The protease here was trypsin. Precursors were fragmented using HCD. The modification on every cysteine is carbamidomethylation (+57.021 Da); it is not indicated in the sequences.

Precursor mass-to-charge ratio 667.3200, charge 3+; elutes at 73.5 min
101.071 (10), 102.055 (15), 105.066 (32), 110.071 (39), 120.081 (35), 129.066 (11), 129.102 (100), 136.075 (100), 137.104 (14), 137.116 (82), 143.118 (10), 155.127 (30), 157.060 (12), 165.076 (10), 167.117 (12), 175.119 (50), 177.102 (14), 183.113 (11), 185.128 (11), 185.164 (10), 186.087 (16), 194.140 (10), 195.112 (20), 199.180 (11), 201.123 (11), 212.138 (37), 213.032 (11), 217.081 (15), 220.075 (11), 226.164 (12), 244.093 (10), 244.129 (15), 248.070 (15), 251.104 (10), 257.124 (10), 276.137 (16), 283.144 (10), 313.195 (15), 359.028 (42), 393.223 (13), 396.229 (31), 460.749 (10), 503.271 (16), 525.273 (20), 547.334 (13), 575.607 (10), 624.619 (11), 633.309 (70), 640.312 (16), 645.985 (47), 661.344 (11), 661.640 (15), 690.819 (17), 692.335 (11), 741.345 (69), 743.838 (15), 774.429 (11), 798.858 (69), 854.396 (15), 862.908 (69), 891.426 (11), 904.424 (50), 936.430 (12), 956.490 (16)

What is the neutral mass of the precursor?
Multiplying (m/z − 1.00728) by 3 gives a neutral mass of 1998.938 Da.

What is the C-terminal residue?
R, that is, arginine.

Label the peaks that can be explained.
175.119,y(1)
393.223,y(3)
396.229,y(6)^2
460.749,y(7)^2
525.273,y(8)^2
633.309,y(10)^2
690.819,y(11)^2
741.345,y(12)^2
798.858,y(13)^2
862.908,y(14)^2
575.607,y(14)^3
936.430,y(15)^2
624.619,y(15)^3
276.137,b(2)
661.344,y(5)-NH3
774.429,y(6)-NH3
854.396,y(14)-NH3^2
904.424,y(15)-CH4SO^2
212.138,b(2)-CH4SO
645.985,parent-CH4SO^3
661.640,parent-NH3^3
102.055,imm. E
120.081,imm. F

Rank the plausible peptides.
KM(ox)KDTDSEEEIREAFR - firm